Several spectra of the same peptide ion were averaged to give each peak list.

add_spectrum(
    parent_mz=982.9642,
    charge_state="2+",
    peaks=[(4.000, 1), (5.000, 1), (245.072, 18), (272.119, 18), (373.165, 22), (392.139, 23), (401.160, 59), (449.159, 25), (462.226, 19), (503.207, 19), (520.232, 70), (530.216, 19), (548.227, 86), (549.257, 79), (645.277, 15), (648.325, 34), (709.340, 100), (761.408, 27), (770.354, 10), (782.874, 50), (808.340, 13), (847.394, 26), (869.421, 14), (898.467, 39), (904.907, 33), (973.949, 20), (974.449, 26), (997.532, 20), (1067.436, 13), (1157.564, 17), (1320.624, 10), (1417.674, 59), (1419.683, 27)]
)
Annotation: 245.07 internal DE; 272.12 b3; 373.17 a4; 392.14 internal DEF; 401.16 b4; 462.23 y3; 520.23 a5; 530.22 b5-H2O; 548.23 b5; 549.26 y4; 645.28 b6; 648.33 y5; 709.34 y11²⁺; 761.41 y6; 770.35 internal PYC[Carbamidomethyl]VHL; 782.87 y12²⁺; 808.34 b7; 847.39 y13²⁺; 898.47 y7; 904.91 y14²⁺; 973.95 precursor-H2O²⁺; 974.45 precursor-H2O²⁺ M+1; 997.53 y8; 1067.44 b9; 1157.56 y9; 1320.62 y10; 1417.67 y11
Ranked matches:
1. GVDEFPYC[Carbamidomethyl]VHLVSWEK, probability 99%
Mods: carbamidomethylation on C8 | Residues the ladder does not order: G1-V2, W14-K16

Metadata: The sample derives from Zea mays. Peptide fragmentation: CID.